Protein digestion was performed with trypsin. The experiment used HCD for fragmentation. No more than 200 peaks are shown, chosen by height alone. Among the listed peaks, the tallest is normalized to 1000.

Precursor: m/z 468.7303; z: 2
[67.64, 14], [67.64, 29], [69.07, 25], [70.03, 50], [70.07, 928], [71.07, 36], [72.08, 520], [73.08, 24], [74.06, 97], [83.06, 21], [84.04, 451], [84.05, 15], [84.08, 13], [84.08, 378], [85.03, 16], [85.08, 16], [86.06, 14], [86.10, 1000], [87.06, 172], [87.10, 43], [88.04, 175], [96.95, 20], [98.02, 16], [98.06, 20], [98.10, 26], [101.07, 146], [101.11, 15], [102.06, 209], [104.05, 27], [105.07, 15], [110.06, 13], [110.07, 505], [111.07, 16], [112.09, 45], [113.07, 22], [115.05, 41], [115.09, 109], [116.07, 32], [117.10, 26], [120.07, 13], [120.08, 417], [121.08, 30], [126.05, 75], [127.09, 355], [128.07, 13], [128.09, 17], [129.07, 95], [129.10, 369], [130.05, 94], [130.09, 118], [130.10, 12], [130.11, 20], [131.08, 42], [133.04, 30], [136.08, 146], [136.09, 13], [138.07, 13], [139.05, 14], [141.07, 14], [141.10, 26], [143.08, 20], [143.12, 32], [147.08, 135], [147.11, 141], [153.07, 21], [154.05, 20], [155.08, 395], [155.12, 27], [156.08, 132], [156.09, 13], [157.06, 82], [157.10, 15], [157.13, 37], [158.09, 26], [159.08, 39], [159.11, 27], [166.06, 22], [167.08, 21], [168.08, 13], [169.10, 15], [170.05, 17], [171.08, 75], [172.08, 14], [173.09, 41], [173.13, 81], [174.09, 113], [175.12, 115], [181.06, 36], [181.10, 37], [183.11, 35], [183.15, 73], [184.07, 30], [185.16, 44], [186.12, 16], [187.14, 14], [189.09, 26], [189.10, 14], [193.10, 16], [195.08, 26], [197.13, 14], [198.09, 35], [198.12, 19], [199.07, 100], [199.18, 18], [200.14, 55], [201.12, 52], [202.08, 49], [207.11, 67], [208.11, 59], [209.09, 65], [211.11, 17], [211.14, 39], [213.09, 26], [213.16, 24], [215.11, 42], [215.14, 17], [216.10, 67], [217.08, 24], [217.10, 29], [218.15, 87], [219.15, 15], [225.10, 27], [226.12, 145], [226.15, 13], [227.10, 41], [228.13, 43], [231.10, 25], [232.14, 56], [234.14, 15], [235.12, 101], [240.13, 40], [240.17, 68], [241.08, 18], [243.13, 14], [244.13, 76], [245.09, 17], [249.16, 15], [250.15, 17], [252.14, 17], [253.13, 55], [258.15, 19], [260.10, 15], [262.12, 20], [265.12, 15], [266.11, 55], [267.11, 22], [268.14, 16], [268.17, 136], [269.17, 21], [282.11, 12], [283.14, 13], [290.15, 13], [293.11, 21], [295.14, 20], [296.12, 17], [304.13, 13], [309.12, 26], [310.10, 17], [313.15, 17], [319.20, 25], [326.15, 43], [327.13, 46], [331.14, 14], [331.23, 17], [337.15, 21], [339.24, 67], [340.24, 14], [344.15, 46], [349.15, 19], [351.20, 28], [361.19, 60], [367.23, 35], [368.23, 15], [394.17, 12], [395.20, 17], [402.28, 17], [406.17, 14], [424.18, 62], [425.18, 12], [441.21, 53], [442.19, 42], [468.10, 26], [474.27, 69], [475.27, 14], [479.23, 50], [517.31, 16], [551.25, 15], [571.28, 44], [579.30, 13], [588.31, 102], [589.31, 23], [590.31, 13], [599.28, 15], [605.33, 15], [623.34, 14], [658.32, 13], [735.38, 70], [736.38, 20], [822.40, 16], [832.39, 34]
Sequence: NSFNLE(cam)R
Posterior probability: 35%
Runners-up: NSFNIE(cam)R - 35%
Measured neutral mass: 935.446 Da
Marked peaks (first sequence): {"86.10": "Imm-L/I", "87.06": "a1", "87.10": "Imm-L/I M+1", "112.09": "Imm-R-NH3", "120.08": "Imm-F", "121.08": "Imm-F M+1", "158.09": "y1-NH3", "174.09": "a2", "175.12": "y1", "184.07": "b2-H2O", "202.08": "b2", "331.14": "b3-H2O", "344.15": "y2-NH3", "349.15": "b3", "361.19": "y2", "474.27": "y3", "475.27": "y3 M+1", "571.28": "y4-NH3", "588.31": "y4", "589.31": "y4 M+1", "590.31": "y4 M+2", "735.38": "y5", "736.38": "y5 M+1", "822.40": "y6"}